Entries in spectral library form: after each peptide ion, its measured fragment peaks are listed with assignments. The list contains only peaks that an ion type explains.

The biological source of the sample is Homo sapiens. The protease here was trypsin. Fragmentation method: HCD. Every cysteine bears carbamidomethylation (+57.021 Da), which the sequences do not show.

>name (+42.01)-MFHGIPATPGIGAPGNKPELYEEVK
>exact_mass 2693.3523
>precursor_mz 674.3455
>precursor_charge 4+
Ion m/z | INTENSITY | annotation
:-: | :-: | :-:
120.081 | 0.25 | imm F
129.102 | 0.33 | y1-18
130.086 | 0.13 | y1-17
136.075 | 0.50 | imm Y
143.118 | 0.13 | internal GI-28
147.113 | 0.35 | y1
155.081 | 0.41 | internal PG
171.113 | 0.14 | internal GI
183.149 | 0.26 | internal IP-28
211.144 | 0.26 | internal IP
246.181 | 0.23 | y2
268.165 | 0.15 | internal GIP
299.171 | 0.13 | internal GIGA
396.223 | 0.20 | internal PGIGA
397.219 | 0.21 | internal PGNK
468.244 | 0.15 | y12^3+
515.205 | 0.38 | b4
599.984 | 0.54 | y17^3+
628.289 | 1.00 | b5
701.863 | 0.84 | y12^2+
765.892 | 0.59 | y14^2+
780.409 | 0.12 | y6
796.377 | 0.29 | b7
850.944 | 0.22 | y16^2+
879.415 | 0.27 | b8-18
897.426 | 0.30 | b8
899.463 | 0.37 | y17^2+
1006.506 | 0.41 | y8
1051.499 | 0.17 | b10
1402.719 | 0.11 | y12
$$$$
ID confidence: 0.99